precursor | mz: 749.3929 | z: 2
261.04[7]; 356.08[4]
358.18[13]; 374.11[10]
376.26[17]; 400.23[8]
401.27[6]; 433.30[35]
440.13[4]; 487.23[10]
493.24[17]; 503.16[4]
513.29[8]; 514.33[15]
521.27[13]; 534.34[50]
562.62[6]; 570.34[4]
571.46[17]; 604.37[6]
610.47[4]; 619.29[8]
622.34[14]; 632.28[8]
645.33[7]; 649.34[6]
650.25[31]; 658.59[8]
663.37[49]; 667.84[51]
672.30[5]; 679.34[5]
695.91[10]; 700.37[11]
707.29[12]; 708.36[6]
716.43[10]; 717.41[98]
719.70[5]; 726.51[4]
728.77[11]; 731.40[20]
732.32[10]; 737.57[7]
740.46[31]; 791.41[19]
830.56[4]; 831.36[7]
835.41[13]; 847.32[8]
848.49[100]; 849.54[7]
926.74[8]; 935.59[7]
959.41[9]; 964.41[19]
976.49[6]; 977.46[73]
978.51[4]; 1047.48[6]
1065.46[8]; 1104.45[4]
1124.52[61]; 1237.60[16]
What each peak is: 376.26 is y1 +K[+229.1629], 433.30 is y2 +G, 534.34 is y3 +T, 663.37 is y4 +E, 791.41 is y5 +Q, 848.49 is y6 +G, 977.46 is y7 +E, 1124.52 is y8 +F, 1237.60 is y9 +L, 619.29 is y9++, 667.84 is y10++ +P, 261.04 is b2 +YP, 374.11 is b3 +L, 521.27 is b4 +F, 650.25 is b5 +E, 707.29 is b6 +G, 835.41 is b7 +Q, 964.41 is b8 +E, 1065.46 is b9 +T, 358.18 is y1-H2O, 645.33 is y4-H2O, 830.56 is y6-H2O, 831.36 is y6-NH3, 959.41 is y7-H2O, 356.08 is b3-H2O, 503.16 is b4-H2O, 632.28 is b5-H2O, 1047.48 is b9-H2O, 1104.45 is b10-H2O, 493.24 is a4, 622.34 is a5, 679.34 is a6, 740.46 is precursor-H2O++, 708.36 is b6 iso1, 849.54 is y6 iso1, 978.51 is y7 iso1
Best hit: YPLFEGQETGK[+229.1629]
Conf.: 0.99
PTMs: a TMT 6/10/11-plex tag on K11; Theoretical neutral mass: 1496.7714 Da; Matched intensity: 70%; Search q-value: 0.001; Taxon: Homo sapiens; Measured neutral mass: 1496.771 Da; Order taken from the database: none

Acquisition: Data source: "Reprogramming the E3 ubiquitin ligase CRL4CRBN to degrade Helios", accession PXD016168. Source organism: Homo sapiens. Recorded for this sample: run type: fraction series; strain: Jurkat; material: cells; health: T-cell acute lymphoblastic leukemia cell line; time: 4 hours; tmt channels: vehicle (DMSO) x3, ALV1 1 µM, ALV2 1 µM; fraction: 5. The peptides come from proteins digested with trypsin. Instrument and fragmentation method: Orbitrap Fusion Lumos, CID. Fragments were measured at unit resolution, so match them within 0.5 m/z.